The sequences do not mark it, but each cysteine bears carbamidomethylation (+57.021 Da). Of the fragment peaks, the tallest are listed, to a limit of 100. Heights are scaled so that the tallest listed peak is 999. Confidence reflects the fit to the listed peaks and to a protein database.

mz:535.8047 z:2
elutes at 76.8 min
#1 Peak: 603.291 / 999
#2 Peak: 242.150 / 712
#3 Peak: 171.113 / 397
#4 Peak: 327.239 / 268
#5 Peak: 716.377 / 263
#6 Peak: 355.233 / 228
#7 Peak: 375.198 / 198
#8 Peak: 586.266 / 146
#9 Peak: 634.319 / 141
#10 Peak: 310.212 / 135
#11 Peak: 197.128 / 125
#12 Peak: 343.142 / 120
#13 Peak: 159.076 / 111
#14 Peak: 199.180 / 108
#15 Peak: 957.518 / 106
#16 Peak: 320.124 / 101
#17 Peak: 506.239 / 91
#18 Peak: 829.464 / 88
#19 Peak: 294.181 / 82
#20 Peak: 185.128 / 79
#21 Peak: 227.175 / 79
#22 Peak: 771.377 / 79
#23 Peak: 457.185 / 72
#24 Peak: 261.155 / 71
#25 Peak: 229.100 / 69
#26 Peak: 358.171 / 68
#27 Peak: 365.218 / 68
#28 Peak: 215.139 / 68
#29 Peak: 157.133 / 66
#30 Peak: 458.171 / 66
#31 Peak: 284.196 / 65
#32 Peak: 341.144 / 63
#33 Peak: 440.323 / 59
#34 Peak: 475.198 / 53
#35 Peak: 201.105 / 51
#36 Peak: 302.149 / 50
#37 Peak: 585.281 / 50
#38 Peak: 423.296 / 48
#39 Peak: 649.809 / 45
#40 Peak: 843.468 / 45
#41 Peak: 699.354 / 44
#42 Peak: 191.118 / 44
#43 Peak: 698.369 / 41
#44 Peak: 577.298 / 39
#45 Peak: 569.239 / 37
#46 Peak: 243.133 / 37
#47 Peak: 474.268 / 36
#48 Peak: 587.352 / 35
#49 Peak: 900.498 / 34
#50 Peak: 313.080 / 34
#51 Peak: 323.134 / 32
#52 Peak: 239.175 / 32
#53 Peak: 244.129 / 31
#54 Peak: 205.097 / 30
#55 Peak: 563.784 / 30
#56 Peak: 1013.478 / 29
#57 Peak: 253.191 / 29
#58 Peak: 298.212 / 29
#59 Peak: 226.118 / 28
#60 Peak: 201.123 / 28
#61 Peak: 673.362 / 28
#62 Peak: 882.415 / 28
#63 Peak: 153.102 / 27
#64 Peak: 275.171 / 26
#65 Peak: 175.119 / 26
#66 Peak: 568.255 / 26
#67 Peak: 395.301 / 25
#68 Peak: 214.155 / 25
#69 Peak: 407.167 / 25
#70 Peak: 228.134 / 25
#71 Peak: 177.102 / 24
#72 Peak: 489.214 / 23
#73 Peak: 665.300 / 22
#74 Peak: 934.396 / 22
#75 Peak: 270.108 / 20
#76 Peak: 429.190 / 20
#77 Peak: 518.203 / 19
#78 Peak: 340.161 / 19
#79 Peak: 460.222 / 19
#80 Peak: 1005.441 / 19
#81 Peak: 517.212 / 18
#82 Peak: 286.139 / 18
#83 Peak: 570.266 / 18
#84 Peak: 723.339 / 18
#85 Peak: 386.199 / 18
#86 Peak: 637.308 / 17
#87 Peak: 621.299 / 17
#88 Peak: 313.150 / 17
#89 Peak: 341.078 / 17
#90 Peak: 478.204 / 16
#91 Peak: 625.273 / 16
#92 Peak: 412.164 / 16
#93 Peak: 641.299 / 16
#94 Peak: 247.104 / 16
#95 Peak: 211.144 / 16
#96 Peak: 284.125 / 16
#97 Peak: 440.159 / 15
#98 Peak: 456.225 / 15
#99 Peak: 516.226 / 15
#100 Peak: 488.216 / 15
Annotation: 261.155 [y2 +NK], 375.198 [y3 +N], 506.239 [y4 +M], 603.291 [y5 +P], 302.149 [y5(2+)], 716.377 [y6 +L], 829.464 [y7 +L], 900.498 [y8 +A], 957.518 [y9 +G], 171.113 [b2 +LG], 242.150 [b3 +A], 355.233 [b4 +L], 244.129 [y2-NH3], 358.171 [y3-NH3], 489.214 [y4-NH3], 586.266 [y5-NH3], 699.354 [y6-NH3], 153.102 [b2-H2O], 214.155 [a3], 327.239 [a4], 157.133 [internal AL-CO], 185.128 [internal AL], 199.180 [internal LL-CO], 201.105 [internal PM-CO], 211.144 [internal LP], 227.175 [internal LL], 229.100 [internal PM], 298.212 [internal ALL], 343.142 [internal PMN], 456.225 [internal LPMN], 457.185 [internal PMNN]
Suggested sequence: LGALLPMNNK (confidence 99%)
Modified residues: none; Elemental formula: C47H83N13O13S; Calculated mass: 1069.5954 Da; Error: -0.5 ppm; Share of listed intensity explained: 63%; Cleavages seen: 8 of 9; Protein match: DNA-directed RNA polymerase subunit beta' (rpoC, Q5LMQ6); Residues: 578-587; Species: Ruegeria pomeroyi
Looks chimeric with: SAFGDLNQHGPDAFK/3 at m/z 535.25, with 159.076 [b2], 294.181 [y2], 365.218 [y3], 577.298 [y5], 634.319 [y6], 771.377 [y7], 1013.478 [y9]

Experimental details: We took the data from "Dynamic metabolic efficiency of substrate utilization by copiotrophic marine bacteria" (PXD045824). Organisms in this study: Alteromonas macleodii and Ruegeria pomeroyi DSS-3. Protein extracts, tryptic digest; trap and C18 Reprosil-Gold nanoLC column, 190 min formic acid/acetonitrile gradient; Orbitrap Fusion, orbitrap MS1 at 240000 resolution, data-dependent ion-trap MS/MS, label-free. The sample: strain: DSS-3; material: cells; medium: acetate. The peptides result from digestion with trypsin. These spectra were measured on Orbitrap Fusion.